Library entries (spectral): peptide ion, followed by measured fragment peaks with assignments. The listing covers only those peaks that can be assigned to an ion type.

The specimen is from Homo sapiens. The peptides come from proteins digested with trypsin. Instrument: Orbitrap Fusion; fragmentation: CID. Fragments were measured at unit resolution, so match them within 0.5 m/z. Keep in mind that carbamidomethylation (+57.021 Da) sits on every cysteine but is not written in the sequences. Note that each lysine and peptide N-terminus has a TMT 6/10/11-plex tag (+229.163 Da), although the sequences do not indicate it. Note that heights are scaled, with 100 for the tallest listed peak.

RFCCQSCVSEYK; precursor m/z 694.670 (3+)
376.29 47 y1
534.82 20 b6++
614.95 100 b7++
664.36 89 b8++
668.14 96 y3
707.89 29 b9++
755.38 72 y4
756.35 21 y4 isotope
772.48 53 b10++
854.53 42 y5
Reliability: 99%

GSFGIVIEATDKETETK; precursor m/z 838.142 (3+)
376.39 12 y1
477.40 15 y2
578.42 11 b4
597.54 100 y6++
654.88 10 y7++
691.42 26 b5
707.38 21 y4
741.09 29 y9++
790.34 26 b6
791.38 8 b6 isotope
805.58 49 y10++
862.07 15 y11++
903.59 37 b7 or b13++
911.86 7 y12++
953.94 10 b14++
1018.57 33 b15++
1032.74 27 b8
1060.24 11 b16-H2O++
1069.03 13 b16++
Reliability: 99%

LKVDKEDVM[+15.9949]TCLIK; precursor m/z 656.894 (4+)
376.44 19 y1
458.12 26 b4++
489.43 24 y2
490.50 5 y2 isotope
506.22 100 b7+++ or y6++
588.33 18 b9+++
602.43 15 y3
603.60 6 y3 isotope
675.12 18 b11+++
712.98 20 b12+++
758.68 12 b7++
808.24 11 b8++
Reliability: 99%